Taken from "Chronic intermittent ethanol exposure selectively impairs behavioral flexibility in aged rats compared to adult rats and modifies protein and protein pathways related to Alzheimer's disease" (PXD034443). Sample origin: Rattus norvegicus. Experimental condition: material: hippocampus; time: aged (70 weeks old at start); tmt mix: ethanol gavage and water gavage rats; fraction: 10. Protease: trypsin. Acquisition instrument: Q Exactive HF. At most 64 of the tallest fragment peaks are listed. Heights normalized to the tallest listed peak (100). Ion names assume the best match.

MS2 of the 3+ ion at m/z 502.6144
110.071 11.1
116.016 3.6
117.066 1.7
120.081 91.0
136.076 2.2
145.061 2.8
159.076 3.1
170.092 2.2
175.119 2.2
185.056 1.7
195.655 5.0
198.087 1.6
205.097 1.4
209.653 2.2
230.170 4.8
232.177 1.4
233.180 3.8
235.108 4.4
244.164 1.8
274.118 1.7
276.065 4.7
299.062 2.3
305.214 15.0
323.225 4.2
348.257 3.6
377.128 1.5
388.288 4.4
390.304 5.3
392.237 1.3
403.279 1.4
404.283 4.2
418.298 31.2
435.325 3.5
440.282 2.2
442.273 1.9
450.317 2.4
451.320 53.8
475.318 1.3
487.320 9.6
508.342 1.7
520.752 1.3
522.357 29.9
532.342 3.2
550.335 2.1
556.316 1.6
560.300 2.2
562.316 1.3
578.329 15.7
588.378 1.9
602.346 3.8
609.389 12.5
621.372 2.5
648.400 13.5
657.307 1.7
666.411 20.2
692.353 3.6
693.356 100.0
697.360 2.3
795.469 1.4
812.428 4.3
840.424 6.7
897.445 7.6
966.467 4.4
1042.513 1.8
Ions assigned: 693.356 is b3; 120.081 is immonium F; 451.320 is y1; 418.298 is b1; 522.357 is y2; 666.411 is y4; 578.329 is b2; 305.214 is tag ion; 648.400 is y4-H2O; 609.389 is y3; 897.445 is b5; 840.424 is b4; 390.304 is a1; 276.065 is int(C(cam)D); 966.467 is b6-H2O; 812.428 is a4; 159.076 is int(SA); 145.061 is int(GS); 550.335 is a2; 117.066 is int(GS-CO); 205.097 is int(FG); 795.469 is y5-H2O
Top hit: (tmtpro)-LC(cam)DFGSAK(tmtpro)
Est. probability: 0.99
Modifications: a TMTpro tag on the N-terminus, carbamidomethylation on C2 and a TMTpro tag on K8
Chemical formula: C54[13C]14H110N12[15N]4O19S
Backbone bonds with an ion: 7 of 7
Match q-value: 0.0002
Precursor neutral mass: 1504.821 Da
Order taken from the database: none